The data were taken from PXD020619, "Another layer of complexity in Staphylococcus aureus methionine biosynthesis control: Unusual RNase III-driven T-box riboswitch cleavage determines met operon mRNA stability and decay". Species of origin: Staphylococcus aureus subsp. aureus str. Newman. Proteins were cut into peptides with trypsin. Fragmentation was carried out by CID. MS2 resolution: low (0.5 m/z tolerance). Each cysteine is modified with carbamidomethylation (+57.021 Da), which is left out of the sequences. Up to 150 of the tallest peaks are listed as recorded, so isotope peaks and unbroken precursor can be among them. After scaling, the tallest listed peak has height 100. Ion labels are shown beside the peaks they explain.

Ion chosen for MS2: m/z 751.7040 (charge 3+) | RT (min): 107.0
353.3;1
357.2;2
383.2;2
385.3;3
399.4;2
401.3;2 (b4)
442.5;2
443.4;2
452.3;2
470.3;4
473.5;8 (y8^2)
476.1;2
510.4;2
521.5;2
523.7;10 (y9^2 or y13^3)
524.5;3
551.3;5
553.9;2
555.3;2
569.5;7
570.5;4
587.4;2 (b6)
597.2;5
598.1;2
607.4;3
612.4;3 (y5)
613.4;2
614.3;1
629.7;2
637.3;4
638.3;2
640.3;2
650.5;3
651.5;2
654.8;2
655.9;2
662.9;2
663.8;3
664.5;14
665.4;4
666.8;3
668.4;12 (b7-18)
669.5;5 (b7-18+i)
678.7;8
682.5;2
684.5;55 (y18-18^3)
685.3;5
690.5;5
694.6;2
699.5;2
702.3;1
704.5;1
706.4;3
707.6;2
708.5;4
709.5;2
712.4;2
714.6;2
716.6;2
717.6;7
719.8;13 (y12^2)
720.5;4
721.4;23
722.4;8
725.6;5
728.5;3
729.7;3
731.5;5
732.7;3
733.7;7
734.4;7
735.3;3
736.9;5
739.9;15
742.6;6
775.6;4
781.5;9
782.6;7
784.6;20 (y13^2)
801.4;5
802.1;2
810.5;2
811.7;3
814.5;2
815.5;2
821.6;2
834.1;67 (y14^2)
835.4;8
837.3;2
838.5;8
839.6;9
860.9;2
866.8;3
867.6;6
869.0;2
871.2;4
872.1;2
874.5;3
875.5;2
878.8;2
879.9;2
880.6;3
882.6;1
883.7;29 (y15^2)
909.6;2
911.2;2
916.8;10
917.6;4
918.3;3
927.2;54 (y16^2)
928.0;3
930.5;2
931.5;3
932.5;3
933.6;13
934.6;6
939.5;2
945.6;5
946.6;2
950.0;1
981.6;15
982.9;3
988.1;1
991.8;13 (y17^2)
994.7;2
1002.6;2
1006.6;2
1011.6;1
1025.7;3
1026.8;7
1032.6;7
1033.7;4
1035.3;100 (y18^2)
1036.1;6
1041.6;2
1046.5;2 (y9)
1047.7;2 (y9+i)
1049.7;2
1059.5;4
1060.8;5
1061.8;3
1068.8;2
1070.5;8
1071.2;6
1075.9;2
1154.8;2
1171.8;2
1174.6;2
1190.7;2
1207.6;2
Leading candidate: LASESVVENMFTPVHDDNLK[+8.0142]
Estimated probability: 99%
Elemental formula: C91[13C]6H153N23[15N]2O34S; Theoretical neutral mass: 2252.0874 Da; Matched intensity: 44%; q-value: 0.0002; Protein: Conserved virulence factor B (cvfB, Q99U93); Order not shown by the fragments: L1-A2, N9-F11, P13-H15, D16-K20